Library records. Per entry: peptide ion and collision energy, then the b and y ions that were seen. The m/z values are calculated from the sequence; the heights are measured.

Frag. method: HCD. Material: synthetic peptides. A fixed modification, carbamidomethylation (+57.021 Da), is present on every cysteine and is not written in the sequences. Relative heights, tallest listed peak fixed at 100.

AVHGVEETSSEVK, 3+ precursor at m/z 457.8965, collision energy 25
147.113	10	y1
171.113	2	b2
231.632	1	y4++
246.181	26	y2
275.148	11	y5++
297.156	9	b6++
308.172	9	b3
325.671	15	y6++
361.677	11	b7++
365.193	10	b4
375.224	6	y3
390.193	1	y7++
412.201	11	b8++
462.256	43	y4
464.262	25	b5
549.288	100	y5
593.304	45	b6
601.288	4	y11++
650.336	62	y6
722.347	49	b7
779.378	19	y7
823.394	4	b8

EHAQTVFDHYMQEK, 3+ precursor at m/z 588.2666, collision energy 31
147.113	42	y1
267.109	100	b2
276.155	17	y2
338.146	28	b3
404.214	11	y3
418.192	45	y6++
466.204	8	b4
475.705	17	y7++
533.241	14	b9++
535.254	42	y4
549.240	59	y8++
567.252	20	b5
598.774	14	y9++
614.773	7	b10++
649.298	35	y10++
666.321	14	b6
680.293	13	b11++
698.318	59	y5
713.327	14	y11++
744.322	7	b12++
748.846	75	y12++
808.844	4	b13++
813.389	3	b7
817.375	3	y13++
835.377	31	y6
928.416	15	b8
950.404	28	y7
1097.472	35	y8
1196.541	13	y9
1297.588	15	y10

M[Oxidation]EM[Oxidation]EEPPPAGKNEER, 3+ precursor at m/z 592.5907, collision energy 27
175.119	2	y1
277.085	13	b2
304.162	6	y2
366.685	2	y6++
424.121	6	b3
450.730	6	y8++
499.257	14	y9++
547.247	7	y4
547.783	100	y10++
553.163	5	b4
612.304	8	y11++
675.342	1	y5
676.826	17	y12++
682.206	19	b5
732.363	6	y6
736.805	2	b13++
750.343	28	y13++
779.259	4	b6
803.401	4	y7
814.865	5	y14++
900.453	15	y8
997.506	4	y9
1094.559	3	y10

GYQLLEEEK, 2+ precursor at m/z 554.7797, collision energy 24
147.113	8	y1
221.092	48	b2
276.155	11	y2
324.166	4	y5++
349.151	68	b3
405.198	17	y3
444.737	50	y7++
462.235	24	b4
526.269	7	y8++
534.241	48	y4
575.319	11	b5
647.325	73	y5
704.361	3	b6
760.409	100	y6
833.404	2	b7
888.467	57	y7
962.447	2	b8

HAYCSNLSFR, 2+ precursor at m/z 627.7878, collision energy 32
175.119	15	y1
209.103	84	b2
322.187	2	y2
372.167	9	b3
409.219	6	y3
522.303	2	y4
532.197	3	b4
636.346	5	y5
723.378	16	y6
733.272	2	b6
846.356	2	b7
883.409	41	y7
1046.472	100	y8
1117.510	63	y9

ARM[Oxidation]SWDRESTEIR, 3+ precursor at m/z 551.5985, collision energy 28
175.119	15	y1
288.203	80	y2
445.738	30	y7++
605.325	5	y5
639.807	5	y10++
683.296	100	b11++
713.325	10	y11++
734.368	5	y6
739.838	10	b12++
763.319	10	b6

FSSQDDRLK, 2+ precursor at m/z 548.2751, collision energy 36
147.113	11	y1
235.108	27	b2
260.197	4	y2
266.166	1	y4++
387.709	7	y6++
416.298	32	y3
431.225	32	y7++
474.741	32	y8++
531.325	53	y4
646.352	66	y5
774.410	33	y6
836.353	7	b7
861.442	100	y7
948.474	75	y8